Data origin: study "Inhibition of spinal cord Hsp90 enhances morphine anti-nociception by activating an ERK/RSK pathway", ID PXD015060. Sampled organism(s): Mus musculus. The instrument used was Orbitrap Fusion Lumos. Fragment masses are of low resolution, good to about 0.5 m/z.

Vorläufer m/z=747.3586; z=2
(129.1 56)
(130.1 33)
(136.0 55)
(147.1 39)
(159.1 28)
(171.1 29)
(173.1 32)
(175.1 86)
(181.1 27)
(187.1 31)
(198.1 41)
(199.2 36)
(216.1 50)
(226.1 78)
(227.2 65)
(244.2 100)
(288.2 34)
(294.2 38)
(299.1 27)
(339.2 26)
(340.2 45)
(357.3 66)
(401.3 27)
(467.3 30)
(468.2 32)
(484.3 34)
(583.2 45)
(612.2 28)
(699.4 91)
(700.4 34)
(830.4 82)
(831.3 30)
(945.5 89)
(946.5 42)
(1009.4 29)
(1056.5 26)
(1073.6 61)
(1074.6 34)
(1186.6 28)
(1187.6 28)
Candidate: QDLQDM[+15.9949]SQMILR
ID confidence: 70%
Competing matches: QDLQDMSQM[+15.9949]ILR (30%)
Positional isomers that this scan does not fully resolve.
Organism: Mus musculus
Measured neutral mass: 1492.703 Da
Fragment matches (first sequence):
175.1: y1
216.1: a2
226.1: b2-H2O
244.2: b2
288.2: y2
339.2: b3-H2O
340.2: b3-NH3
357.3: b3
401.3: y3
467.3: b4-H2O
468.2: b4-NH3
1009.4: y8